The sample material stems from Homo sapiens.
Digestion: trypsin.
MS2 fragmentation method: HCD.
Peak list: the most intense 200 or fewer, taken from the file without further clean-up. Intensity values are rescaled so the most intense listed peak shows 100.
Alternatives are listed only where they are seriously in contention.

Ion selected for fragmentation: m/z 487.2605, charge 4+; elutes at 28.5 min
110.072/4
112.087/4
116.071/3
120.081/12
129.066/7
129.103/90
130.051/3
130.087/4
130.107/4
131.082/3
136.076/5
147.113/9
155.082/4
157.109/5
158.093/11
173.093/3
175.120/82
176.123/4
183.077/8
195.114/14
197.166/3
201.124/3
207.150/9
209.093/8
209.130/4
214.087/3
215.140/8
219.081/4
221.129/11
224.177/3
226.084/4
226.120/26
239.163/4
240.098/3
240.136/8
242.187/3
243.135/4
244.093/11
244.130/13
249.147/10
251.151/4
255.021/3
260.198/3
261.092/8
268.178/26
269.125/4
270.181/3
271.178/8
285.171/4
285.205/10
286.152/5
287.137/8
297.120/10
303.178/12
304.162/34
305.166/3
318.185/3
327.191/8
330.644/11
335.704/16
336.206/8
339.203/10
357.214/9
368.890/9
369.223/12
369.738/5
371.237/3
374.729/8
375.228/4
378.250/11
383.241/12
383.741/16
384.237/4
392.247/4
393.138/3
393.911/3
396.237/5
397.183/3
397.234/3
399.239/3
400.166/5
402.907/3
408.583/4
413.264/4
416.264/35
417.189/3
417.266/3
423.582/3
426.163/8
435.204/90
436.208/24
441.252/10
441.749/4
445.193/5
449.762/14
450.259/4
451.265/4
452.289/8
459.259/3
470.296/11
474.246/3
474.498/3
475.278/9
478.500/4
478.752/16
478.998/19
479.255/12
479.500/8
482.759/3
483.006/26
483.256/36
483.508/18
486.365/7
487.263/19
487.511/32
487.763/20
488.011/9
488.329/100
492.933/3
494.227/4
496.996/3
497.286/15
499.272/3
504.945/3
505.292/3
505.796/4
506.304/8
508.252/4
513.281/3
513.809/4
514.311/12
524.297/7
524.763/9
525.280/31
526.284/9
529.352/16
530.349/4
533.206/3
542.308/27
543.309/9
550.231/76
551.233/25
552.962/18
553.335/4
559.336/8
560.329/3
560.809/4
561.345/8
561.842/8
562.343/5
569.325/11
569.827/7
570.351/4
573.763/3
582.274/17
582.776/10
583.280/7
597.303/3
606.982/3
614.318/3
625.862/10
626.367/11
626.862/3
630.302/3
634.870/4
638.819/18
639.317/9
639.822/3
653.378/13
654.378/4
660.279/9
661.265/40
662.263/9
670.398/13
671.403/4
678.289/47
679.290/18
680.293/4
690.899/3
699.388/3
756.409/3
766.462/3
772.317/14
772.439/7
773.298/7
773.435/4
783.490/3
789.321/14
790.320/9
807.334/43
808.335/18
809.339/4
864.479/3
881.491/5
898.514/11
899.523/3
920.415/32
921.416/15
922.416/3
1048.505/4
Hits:
1. KRQEKIDKLEQDMER (secure)
Modifications: none
Chemical formula: C80H140N26O28S
Error: +4.0 ppm
Matched intensity: 60%
Species: Homo sapiens
Residues whose order the peaks leave open: K1-R2
Assigned peaks:
  175.120 y1
  304.162 y2
  435.204 y3
  550.231 y4
  678.289 y5
  807.334 y6
  920.415 y7
  1048.505 y8
  524.763 y8(2+)
  582.274 y9(2+)
  638.819 y10(2+)
  285.205 b2
  413.264 b3
  542.308 b4
  670.398 b5
  335.704 b5(2+)
  783.490 b6
  392.247 b6(2+)
  898.514 b7
  449.762 b7(2+)
  513.809 b8(2+)
  570.351 b9(2+)
  634.870 b10(2+)
  423.582 b10(3+)
  756.409 b12(2+)
  157.109 y1-H2O
  158.093 y1-NH3
  286.152 y2-H2O
  287.137 y2-NH3
  417.189 y3-H2O
  533.206 y4-NH3
  660.279 y5-H2O
  661.265 y5-NH3
  330.644 y5-H2O(2+)
  789.321 y6-H2O
  573.763 y9-NH3(2+)
  630.302 y10-NH3(2+)
  268.178 b2-NH3
  396.237 b3-NH3
  524.297 b4-H2O
  525.280 b4-NH3
  653.378 b5-NH3
  327.191 b5-NH3(2+)
  766.462 b6-NH3
  383.241 b6-H2O(2+)
  881.491 b7-NH3
  441.252 b7-NH3(2+)
  505.292 b8-NH3(2+)
  561.345 b9-H2O(2+)
  561.842 b9-NH3(2+)
  625.862 b10-H2O(2+)
  514.311 a4
  482.759 parent-H2O(4+)
  483.006 parent-NH3(4+)
  487.263 parent(4+)
  215.140 internal-LE-CO
  242.187 internal-KI
  243.135 internal-LE
  244.093 internal-QD
  244.130 internal-DK
  261.092 internal-ME
  357.214 internal-KID
  470.296 internal-IDKL
  112.087 immonium R-NH3
  176.123 y1+i
  305.166 y2+i
  336.206 b5(2+)+i
  436.208 y3+i
  483.256 parent-NH3(4+)+i
  483.508 parent-NH3(4+)+2i
  487.511 parent(4+)+i
  487.763 parent(4+)+2i
  488.011 parent(4+)+3i
  526.284 b4-NH3+i
  543.309 b4+i
  551.233 y4+i
  562.343 b9-NH3(2+)+i
  582.776 y9(2+)+i
  583.280 y9(2+)+2i
  626.367 b10-H2O(2+)+i
  639.317 y10(2+)+i
  639.822 y10(2+)+2i
  654.378 b5-NH3+i
  662.263 y5-NH3+i
  671.403 b5+i
  679.290 y5+i
  680.293 y5+2i
  790.320 y6-H2O+i
  808.335 y6+i
  809.339 y6+2i
  899.523 b7+i
  921.416 y7+i
  922.416 y7+2i